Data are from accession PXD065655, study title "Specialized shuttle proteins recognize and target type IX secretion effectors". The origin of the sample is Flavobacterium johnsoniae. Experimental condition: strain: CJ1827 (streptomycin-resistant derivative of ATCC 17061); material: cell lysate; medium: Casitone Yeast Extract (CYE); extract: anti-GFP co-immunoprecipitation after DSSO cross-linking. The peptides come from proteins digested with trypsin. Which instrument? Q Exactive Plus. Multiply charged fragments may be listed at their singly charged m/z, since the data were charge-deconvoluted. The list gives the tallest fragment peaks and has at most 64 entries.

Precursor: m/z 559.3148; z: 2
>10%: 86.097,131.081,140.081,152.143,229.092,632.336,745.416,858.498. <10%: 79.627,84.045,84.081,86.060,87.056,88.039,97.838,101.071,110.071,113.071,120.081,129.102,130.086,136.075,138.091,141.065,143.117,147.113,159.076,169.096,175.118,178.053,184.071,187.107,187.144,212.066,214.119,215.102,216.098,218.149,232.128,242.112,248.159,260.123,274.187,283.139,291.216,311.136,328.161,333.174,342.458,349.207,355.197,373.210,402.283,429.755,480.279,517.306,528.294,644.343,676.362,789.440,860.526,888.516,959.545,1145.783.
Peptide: [+57.0215]-TTLIDDKVR [80%]
Labelled peaks:
m/z 858.498: y7
m/z 745.416: y6
m/z 86.097: L/I immonium
m/z 632.336: y5
m/z 131.081: a1
m/z 84.081: K-NH3 immonium
m/z 242.112: b2-H2O
m/z 260.123: b2
m/z 175.118: y1
m/z 232.128: a2
m/z 517.306: y4
m/z 959.545: y8
m/z 402.283: y3
m/z 355.197: b3-H2O
m/z 159.076: b1
m/z 88.039: D immonium
m/z 429.755: y7++
m/z 274.187: y2
m/z 480.279: y8++
m/z 373.210: b3